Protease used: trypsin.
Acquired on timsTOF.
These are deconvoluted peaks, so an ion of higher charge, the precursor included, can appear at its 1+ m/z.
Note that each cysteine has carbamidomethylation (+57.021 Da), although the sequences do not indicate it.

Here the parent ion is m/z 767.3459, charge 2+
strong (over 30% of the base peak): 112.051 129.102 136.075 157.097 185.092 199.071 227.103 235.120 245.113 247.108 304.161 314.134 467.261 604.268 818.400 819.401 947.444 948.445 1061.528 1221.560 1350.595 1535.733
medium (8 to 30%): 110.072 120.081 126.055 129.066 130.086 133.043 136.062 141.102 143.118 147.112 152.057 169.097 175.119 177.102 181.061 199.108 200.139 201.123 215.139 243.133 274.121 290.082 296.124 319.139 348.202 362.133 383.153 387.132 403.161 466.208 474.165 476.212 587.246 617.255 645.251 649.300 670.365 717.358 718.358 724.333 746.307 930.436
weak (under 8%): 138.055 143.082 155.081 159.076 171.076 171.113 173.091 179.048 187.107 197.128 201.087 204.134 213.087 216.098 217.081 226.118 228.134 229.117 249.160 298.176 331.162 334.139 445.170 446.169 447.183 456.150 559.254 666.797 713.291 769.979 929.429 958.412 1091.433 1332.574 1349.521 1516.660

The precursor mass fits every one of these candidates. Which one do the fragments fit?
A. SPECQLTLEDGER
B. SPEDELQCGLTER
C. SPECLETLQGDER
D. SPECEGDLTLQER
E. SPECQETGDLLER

Candidate C. Matched b and y ions per candidate: 7 for A, 4 for B, 11 for C, 5 for D and 5 for E.

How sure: 99%
Marked peaks:
- 133.043: C(cam) immonium
- 157.097: a2
- 175.119: y1
- 185.092: b2
- 296.124: b3-H2O
- 304.161: y2
- 314.134: b3
- 387.132: internal-PEC
- 446.169: a4
- 456.150: b4-H2O
- 474.165: b4
- 476.212: y4
- 559.254: a5
- 587.246: b5
- 604.268: y5
- 666.797: y11-NH3++
- 717.358: y6
- 818.400: y7
- 929.429: y8-H2O
- 947.444: y8
- 1332.574: y11-NH3